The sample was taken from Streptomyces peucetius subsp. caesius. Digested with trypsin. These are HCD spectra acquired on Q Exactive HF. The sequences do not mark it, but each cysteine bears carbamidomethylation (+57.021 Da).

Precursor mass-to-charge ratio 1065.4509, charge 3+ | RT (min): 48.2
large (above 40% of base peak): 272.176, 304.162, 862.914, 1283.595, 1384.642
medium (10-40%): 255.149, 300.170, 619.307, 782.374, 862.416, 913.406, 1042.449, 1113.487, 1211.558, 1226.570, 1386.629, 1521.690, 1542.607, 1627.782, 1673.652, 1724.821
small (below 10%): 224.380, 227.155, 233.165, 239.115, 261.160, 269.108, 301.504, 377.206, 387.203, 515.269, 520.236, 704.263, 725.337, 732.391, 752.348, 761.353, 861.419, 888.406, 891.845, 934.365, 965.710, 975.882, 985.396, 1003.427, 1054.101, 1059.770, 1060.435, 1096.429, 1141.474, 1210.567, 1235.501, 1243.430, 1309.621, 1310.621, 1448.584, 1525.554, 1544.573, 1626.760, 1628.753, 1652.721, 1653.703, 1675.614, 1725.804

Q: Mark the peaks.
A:
304.16 y2 +ER
520.24 y4 +TD
619.31 y5 +V
782.37 y6 +Y
913.41 y7 +M
1042.45 y8 +E
1113.49 y9 +A
1226.57 y10 +L
1283.60 y11 +G
1384.64 y12 +T
1521.69 y13 +H
761.35 y13^2
1652.72 y14 +M
1235.50 y20^2
300.17 b2 +WI
387.20 b3 +S
725.34 b6 +SNH
888.41 b7 +Y
1003.43 b8 +D
1542.61 b12
1673.65 b13 +M
1141.47 b19^2
752.35 y13-H2O^2
1525.55 b12-NH3
975.88 b16-H2O^2
272.18 a2
1059.77 prec-NH3^3
239.12 int HT
269.11 int MH

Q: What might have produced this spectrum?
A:
* WISSNHYDCSYEMHTGLAEMYVTDER (0.99)
Likely interfering peptide: LFGSPPGYVGYEEGGQLTEK, 2+, precursor 1064.52. Ions: b2 261.16, y3 377.21, y7 732.39, y12 1309.62, y15 1626.76